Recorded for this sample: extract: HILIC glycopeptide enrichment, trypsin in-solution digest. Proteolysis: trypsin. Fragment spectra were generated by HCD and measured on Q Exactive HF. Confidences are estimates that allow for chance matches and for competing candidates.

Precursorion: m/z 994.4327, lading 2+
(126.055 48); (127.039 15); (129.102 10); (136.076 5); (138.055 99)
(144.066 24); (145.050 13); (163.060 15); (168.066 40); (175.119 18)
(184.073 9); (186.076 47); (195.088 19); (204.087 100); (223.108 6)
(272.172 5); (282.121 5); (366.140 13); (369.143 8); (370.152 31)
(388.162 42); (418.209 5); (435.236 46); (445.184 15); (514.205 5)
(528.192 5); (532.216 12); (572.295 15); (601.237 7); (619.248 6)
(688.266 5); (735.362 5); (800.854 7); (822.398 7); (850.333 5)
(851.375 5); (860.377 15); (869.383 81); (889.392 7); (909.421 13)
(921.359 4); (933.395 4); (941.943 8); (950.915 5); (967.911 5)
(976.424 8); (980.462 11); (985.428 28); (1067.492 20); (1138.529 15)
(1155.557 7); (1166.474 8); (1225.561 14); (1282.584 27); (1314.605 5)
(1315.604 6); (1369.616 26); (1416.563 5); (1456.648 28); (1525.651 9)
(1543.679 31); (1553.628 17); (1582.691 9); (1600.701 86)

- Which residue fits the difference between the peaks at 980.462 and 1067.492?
  The gap comes to 87.030. The residue that fits is serine (S), residue mass 87.032.

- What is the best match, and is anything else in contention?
  SYHGSSSGSASASSYHPYR - 99%

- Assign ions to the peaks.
  imm Y = 136.076, y(1)+ = 175.119, HG internal = 195.088, a(2)+ = 223.108, HGS internal = 282.121, b(3)-H2O+ = 370.152, b(3)+ = 388.162, y(3)-NH3+ = 418.209, y(3)+ = 435.236, b(4)+ = 445.184, b(5)-H2O+ = 514.205, b(5)+ = 532.216, y(4)+ = 572.295, b(6)-H2O+ = 601.237, b(6)+ = 619.248, b(7)-H2O+ = 688.266, y(5)+ = 735.362, y(16)++ = 800.854, y(6)+ = 822.398, b(9)+ = 850.333, y(17)-H2O++ = 860.377, y(17)++ = 869.383, y(7)+ = 909.421, y(18)++ = 950.915, y(8)+ = 980.462, precursor-H2O++ = 985.428, y(9)+ = 1067.492, y(10)+ = 1138.529, b(13)+ = 1166.474, y(11)+ = 1225.561, y(12)+ = 1282.584, y(13)+ = 1369.616, b(15)+ = 1416.563, y(14)+ = 1456.648, y(15)+ = 1543.679, b(16)+ = 1553.628, y(16)-H2O+ = 1582.691, y(16)+ = 1600.701

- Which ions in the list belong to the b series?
  b3, b4, b5, b6, b9, b13, b15 and b16.

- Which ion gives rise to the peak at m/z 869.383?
  m/z 869.383, ion y(17)++, the last 17 residues (HGSSSGSASASSYHPYR), charge 2+.

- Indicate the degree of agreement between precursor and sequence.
  Error +2.6 ppm vs. calculated m/z 994.4301.